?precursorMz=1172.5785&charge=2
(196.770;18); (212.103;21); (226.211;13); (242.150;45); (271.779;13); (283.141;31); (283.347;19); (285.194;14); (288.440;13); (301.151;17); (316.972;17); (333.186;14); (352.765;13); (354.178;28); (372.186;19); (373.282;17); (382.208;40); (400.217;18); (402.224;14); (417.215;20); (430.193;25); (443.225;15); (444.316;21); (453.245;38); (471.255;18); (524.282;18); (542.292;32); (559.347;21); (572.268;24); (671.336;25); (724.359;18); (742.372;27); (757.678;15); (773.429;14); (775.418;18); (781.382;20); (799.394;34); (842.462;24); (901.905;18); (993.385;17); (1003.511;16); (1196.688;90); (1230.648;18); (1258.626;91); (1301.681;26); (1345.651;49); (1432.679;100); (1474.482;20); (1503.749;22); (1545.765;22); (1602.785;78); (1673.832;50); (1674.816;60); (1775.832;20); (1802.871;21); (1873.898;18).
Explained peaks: 373.282 y3; 444.316 y4; 559.347 y5; 775.418 y7; 1258.626 y12; 1345.651 y13; 1432.679 y14; 1545.765 y15; 1602.785 y16; 1673.832 y17; 1802.871 y18; 1873.898 y19; 242.150 b3; 400.217 b5; 471.255 b6; 542.292 b7; 671.336 b8; 742.372 b9; 799.394 b10; 382.208 b5-H2O; 453.245 b6-H2O; 524.282 b7-H2O; 724.359 b9-H2O; 781.382 b10-H2O; 301.151 ASAA internal
Peptide matches:
1. AAVASAAEAGISSPAADESEDALLK (confidence 99%)
Molecular formula: C98H162N26O40 | Intensity explained: 55% | Cleavages seen: 14 of 24 | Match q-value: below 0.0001 | Taxon: Dicentrarchus labrax | Order not fixed by the main ion series: A1-V3, A4-S5, P14-E18, S19-E20, L23-K25

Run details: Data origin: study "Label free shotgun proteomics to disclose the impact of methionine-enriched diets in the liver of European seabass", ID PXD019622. Origin (species): Dicentrarchus labrax. Recorded for this sample: material: liver; time: 85 days of feeding. Proteins were subjected to digestion with trypsin. Mass spectrometer: Q Exactive.